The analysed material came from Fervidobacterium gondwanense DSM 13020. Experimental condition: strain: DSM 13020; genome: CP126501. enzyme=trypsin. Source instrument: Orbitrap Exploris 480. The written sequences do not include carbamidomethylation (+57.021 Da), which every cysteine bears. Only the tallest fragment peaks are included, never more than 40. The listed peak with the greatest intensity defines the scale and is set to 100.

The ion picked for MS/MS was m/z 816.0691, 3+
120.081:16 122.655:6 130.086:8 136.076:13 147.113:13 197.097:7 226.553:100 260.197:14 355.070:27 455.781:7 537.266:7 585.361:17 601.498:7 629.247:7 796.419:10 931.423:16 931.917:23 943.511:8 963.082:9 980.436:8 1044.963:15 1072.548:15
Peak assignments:
147.11  y1
260.20  y2
585.36  y5
943.51  b8
1072.55  b9
931.42  b16 2+
130.09  y1-NH3
120.08  imm F
136.08  imm Y
931.92  b16 2+ M+1
Rank 1: VSRPEINFEYSADTHDPEVLK (confidence 0.90)
Mods: none | Calculated mass: 2445.1812 Da | Bonds covered: 5 of 20 | Species: Fervidobacterium gondwanense | Residues the ladder does not order: V1-F8, Y10-D16, P17-V19